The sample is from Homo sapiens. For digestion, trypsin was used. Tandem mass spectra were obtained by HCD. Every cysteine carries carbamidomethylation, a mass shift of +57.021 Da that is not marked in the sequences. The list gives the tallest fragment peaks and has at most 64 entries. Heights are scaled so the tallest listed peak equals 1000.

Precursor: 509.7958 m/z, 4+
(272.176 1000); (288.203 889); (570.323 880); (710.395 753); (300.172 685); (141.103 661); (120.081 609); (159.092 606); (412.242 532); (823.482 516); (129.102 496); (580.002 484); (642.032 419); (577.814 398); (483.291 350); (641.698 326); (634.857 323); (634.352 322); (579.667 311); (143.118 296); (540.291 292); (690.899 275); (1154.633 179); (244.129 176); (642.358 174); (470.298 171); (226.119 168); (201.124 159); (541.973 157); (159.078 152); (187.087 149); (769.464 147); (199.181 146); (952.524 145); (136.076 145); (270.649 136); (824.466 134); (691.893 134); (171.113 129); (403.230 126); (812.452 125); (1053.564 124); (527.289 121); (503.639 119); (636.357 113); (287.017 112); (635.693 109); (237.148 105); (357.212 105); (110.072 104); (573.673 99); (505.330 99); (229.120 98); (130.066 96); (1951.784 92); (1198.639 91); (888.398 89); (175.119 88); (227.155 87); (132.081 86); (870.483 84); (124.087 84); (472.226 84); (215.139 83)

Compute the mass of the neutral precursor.
Multiplying (m/z − 1.00728) by 4 gives a neutral mass of 2035.154 Da.

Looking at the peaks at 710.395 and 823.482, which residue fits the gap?
Gap of 113.087 observed, consistent with residue mass 113.084 for leucine or isoleucine (L/I).

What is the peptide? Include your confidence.
IWIDKILTTEIGLHDLR [99%]

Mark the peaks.
272.176 (a2) | 288.203 (y2) | 710.395 (y6) | 300.172 (b2) | 159.092 (immonium W) | 412.242 (y7^2) | 823.482 (y7) | 580.002 (y15^3 13C) | 642.032 (y16^3 13C) | 577.814 (y10^2) | 483.291 (b8-18^2) | 641.698 (y16^3) | 634.857 (y11^2 13C) | 634.352 (y11^2) | 579.667 (y15^3) | 143.118 (internal IG-28) | 540.291 (y4) | 690.899 (y12^2) | 1154.633 (y10) | 244.129 (internal DK) | 470.298 (internal IDKI) | 201.124 (internal ID-28) | 541.973 (y14^3) | 769.464 (b6) | 952.524 (y8) | 270.649 (y4^2) | 171.113 (internal IG) | 403.230 (y3) | 812.452 (y14^2) | 1053.564 (y9) | 527.289 (y9^2) | 503.639 (y13^3) | 636.357 (y5-17) | 357.212 (internal IDK) | 110.072 (immonium H) | 229.120 (internal ID) | 175.119 (y1) | 215.139 (internal LT)